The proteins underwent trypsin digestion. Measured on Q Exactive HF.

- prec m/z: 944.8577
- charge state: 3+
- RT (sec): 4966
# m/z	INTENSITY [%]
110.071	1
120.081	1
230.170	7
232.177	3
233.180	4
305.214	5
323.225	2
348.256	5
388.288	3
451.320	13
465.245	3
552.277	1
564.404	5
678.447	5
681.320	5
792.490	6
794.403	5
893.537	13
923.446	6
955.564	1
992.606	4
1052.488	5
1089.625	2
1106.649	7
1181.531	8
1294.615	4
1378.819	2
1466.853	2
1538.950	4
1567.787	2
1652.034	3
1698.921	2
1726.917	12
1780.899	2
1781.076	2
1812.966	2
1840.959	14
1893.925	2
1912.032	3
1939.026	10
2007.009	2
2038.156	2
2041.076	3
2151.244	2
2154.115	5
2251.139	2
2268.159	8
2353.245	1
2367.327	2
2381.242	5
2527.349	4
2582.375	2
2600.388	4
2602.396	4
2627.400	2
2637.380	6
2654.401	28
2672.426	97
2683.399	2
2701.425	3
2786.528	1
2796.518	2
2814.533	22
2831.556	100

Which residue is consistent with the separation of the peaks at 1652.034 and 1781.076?
The residue matching the gap of 129.042 is glutamate (E), residue mass 129.043.

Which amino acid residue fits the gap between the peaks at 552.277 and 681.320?
Observed 129.043, residue mass 129.043, matched to glutamate (E).

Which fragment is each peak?
305.214 intact tag, 451.320 y1, 465.245 b1, 552.277 b2, 564.404 y2, 678.447 y3, 681.320 b3, 792.490 y4, 794.403 b4, 893.537 y5, 923.446 b5, 955.564 y11++, 992.606 y6, 1052.488 b6, 1089.625 y7-NH3, 1106.649 y7, 1181.531 b7, 1294.615 b8, 1538.950 y8, 1652.034 y9, 1698.921 a9, 1726.917 b9, 1781.076 y10, 1812.966 a10, 1840.959 b10, 2041.076 b12, 2251.139 b14-H2O

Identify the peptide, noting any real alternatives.
(+304.21)-C(+57.02)SELEEELK(+304.21)NVTNNLK(+304.21) (prob. 99%)

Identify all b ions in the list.
b1, b2, b3, b4, b5, b6, b7, b8, b9, b10 and b12.